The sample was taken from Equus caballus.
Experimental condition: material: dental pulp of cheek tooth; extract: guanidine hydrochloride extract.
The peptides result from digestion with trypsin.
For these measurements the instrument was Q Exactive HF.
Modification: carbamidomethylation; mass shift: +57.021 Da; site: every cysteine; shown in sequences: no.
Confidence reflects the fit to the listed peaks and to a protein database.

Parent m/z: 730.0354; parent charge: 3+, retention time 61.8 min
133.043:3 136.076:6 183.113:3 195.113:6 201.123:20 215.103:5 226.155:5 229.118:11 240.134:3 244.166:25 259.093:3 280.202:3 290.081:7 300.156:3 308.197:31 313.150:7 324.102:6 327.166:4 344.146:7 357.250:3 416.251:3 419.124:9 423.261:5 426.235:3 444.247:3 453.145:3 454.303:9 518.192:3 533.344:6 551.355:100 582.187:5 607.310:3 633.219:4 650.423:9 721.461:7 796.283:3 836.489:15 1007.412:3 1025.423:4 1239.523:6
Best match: LSGSVYCEEVDIDAVPPLPK - 0.99
Modified residues: only the fixed ones
Monoisotopic mass: 2187.0769 Da
Precursor mass error: +3.4 ppm
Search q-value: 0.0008
Taxon: Equus caballus
Measured neutral mass: 2187.084 Da
Residues the ladder does not order: L1-S2, G3-V5, C7-E9, V10-D11, P19-K20
Fragment assignments: [(133.043, "immonium C(cam)"), (136.076, "immonium Y"), (183.113, "b2-H2O"), (195.113, "int(PP)"), (201.123, "b2"), (215.103, "int(VD)"), (226.155, "y2-H2O"), (229.118, "int(EV)"), (240.134, "b3-H2O"), (244.166, "y2"), (259.093, "int(EE)"), (290.081, "int(CE)"), (300.156, "int(IDA)"), (308.197, "int(PPL)"), (324.102, "int(YC)"), (327.166, "b4-H2O"), (344.146, "int(EVD)"), (357.250, "y3"), (416.251, "a5"), (419.124, "int(CEE)"), (426.235, "b5-H2O"), (444.247, "b5"), (453.145, "int(YCE)"), (454.303, "y4"), (518.192, "int(CEEV)"), (551.355, "y5"), (582.187, "int(YCEE)"), (607.310, "b6"), (650.423, "y6"), (721.461, "y7"), (836.489, "y8"), (1007.412, "b9-H2O"), (1025.423, "b9"), (1239.523, "b11")]